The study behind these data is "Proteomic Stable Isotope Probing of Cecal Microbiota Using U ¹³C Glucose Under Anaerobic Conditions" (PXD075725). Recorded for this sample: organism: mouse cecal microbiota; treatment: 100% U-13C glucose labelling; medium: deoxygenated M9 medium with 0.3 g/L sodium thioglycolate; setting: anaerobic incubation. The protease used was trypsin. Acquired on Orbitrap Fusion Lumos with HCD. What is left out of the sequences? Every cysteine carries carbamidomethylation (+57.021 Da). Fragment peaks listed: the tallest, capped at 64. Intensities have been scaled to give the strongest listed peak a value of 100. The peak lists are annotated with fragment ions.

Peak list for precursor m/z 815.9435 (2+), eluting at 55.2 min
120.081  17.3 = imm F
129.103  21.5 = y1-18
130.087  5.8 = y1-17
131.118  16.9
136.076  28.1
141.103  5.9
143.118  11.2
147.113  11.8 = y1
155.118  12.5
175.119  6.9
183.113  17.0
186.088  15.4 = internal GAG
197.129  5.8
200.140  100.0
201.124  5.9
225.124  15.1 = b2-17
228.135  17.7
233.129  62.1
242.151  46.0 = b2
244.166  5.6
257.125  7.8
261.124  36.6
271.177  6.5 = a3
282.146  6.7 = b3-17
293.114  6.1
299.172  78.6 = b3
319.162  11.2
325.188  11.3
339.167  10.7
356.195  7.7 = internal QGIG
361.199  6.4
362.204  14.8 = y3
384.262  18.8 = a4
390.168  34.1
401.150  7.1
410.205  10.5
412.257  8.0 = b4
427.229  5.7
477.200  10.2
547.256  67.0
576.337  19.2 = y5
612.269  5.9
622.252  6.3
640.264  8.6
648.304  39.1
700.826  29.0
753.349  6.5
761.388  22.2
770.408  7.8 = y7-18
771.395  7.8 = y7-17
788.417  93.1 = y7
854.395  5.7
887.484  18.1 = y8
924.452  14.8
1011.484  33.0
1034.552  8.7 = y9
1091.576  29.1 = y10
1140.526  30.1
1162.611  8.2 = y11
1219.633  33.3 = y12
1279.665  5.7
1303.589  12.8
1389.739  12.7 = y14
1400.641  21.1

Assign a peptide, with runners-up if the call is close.
#1 IQGIGAGFVPDTLNTK | high
Looks chimeric with: NLPYESYITPMGDK, 2+, precursor 814.39. Ions: 228.135 is b2 | 319.162 is y3 | 325.188 is b3 | 547.256 is y5 | 648.304 is y6 | 761.388 is y7 | 924.452 is y8 | 1011.484 is y9 | 1140.526 is y10 | 1303.589 is y11 | 1400.641 is y12